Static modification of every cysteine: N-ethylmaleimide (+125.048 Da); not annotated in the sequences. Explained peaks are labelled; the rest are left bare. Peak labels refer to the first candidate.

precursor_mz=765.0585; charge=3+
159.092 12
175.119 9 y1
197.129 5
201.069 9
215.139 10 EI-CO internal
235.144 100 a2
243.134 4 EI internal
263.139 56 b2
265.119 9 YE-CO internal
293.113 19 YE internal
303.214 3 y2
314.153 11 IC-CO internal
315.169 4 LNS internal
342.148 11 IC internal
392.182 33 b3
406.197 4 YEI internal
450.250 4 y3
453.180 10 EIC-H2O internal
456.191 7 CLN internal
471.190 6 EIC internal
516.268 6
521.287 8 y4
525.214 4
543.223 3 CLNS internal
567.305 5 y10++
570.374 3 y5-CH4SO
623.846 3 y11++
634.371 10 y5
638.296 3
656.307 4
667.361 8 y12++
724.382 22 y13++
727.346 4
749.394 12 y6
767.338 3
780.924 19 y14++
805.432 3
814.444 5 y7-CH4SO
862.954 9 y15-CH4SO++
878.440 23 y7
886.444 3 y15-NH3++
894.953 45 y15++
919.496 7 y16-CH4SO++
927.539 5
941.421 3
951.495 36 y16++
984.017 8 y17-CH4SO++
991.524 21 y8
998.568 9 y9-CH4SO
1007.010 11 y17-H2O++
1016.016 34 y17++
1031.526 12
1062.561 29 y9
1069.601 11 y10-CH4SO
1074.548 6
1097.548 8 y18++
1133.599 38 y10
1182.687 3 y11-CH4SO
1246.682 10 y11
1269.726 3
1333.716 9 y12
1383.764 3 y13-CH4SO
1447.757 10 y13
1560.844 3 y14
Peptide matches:
1. VYEICLNSLAALEDIAM(ox)KR, 0.99
Theoretical neutral mass: 2292.1494 Da
Error: +1.9 ppm
Share of listed intensity explained: 90%
Cleavages seen: 18 of 18

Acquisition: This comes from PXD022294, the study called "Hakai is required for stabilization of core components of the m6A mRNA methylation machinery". Species of origin: Drosophila melanogaster. Conditions of this sample: strain: S2R+; material: cells; genotype: control knockdown (lacZ dsRNA). Protein cleavage by trypsin. Note that the data were acquired on Q Exactive Plus with HCD fragmentation.